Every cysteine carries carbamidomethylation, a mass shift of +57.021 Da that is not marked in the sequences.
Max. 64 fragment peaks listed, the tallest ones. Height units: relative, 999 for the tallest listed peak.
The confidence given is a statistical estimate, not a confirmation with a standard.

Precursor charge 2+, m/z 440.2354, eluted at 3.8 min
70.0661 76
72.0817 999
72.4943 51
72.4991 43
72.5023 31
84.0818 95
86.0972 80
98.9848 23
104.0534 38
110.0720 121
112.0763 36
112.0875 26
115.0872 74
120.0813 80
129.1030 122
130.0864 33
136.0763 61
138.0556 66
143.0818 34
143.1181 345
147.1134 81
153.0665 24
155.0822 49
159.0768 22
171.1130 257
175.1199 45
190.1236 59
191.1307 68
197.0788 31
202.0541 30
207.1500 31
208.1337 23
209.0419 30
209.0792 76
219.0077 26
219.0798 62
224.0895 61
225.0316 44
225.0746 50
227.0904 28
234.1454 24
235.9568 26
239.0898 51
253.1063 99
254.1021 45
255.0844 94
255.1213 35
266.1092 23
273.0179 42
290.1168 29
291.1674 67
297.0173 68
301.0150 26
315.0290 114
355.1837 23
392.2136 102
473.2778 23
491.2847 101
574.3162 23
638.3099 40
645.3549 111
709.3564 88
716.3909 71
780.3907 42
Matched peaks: 72.0817: imm. V, 143.1181: a2, 171.1130: b2, 129.1030: y1-H2O, 645.3549: y7-CH4SO, 392.2136: y4, 491.2847: y5, 84.0818: imm. K-NH3, 709.3564: y7, 147.1134: y1, 115.0872: internal AA-CO, 716.3909: y8-CH4SO, 291.1674: y3, 219.0798: internal AM(ox), 780.3907: y8, 104.0534: imm. M, 143.0818: internal AA, 130.0864: y1-NH3, 290.1168: internal AAM(ox), 234.1454: y2, 355.1837: y7 2+, 473.2778: y5-H2O, 159.0768: internal TG
Peptide candidates:
* VAAM(ox)VTGSK | 99%
Modifications: oxidation on M4; Formula: C36H66N10O13S; Error: +3.5 ppm; Explained intensity: 58%; Bonds covered: 7 of 8; From protein: Vitamin B12-dependent ribonucleotide reductase (nrdJ, A0A0K2GCN6); Taxon: Nitrospira moscoviensis; Precursor neutral mass: 878.456 Da

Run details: Sample species: Nitrospira moscoviensis. Conditions of this sample: strain: M-1; genome: NZ_CP011801.1; material: cells; medium: NOB mineral salts medium with nitrite; setting: membrane bioreactor, steady state; extract: membrane protein fraction (DDM solubilised). Digest: trypsin. For these measurements the instrument was Q Exactive.